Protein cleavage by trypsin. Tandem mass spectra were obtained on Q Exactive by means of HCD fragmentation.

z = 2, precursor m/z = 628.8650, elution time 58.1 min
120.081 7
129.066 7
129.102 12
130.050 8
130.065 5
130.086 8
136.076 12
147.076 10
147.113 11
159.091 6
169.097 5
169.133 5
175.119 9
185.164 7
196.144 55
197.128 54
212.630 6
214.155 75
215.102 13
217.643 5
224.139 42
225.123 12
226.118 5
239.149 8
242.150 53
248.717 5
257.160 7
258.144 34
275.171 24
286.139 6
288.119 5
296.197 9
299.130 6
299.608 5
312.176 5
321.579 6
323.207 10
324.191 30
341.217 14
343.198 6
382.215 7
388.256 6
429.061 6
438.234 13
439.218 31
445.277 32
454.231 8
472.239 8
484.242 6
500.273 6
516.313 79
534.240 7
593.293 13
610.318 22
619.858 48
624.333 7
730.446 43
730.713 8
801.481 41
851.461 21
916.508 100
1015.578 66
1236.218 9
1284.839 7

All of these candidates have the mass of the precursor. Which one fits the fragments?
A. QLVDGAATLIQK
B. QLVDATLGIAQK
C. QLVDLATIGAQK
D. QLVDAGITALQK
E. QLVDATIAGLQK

E, namely QLVDATIAGLQK. Ion matches (b and y): 8 for A, 9 for B, 8 for C, 9 for D and 11 for E.

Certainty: almost certain, 99%
Ion assignments: [(147.113, "y1"), (275.171, "y2"), (388.256, "y3"), (445.277, "y4"), (516.313, "y5"), (730.446, "y7"), (801.481, "y8"), (916.508, "y9"), (1015.578, "y10"), (242.150, "b2"), (341.217, "b3"), (129.102, "y1-H2O"), (130.086, "y1-NH3"), (257.160, "y2-H2O"), (258.144, "y2-NH3"), (224.139, "b2-H2O"), (225.123, "b2-NH3"), (323.207, "b3-H2O"), (324.191, "b3-NH3"), (438.234, "b4-H2O"), (439.218, "b4-NH3"), (610.318, "b6-H2O"), (851.461, "b9-H2O"), (214.155, "a2"), (619.858, "precursor-H2O++"), (129.066, "internal AG"), (215.102, "internal VD"), (286.139, "internal VDA"), (288.119, "internal DAT"), (343.198, "internal TIAG")]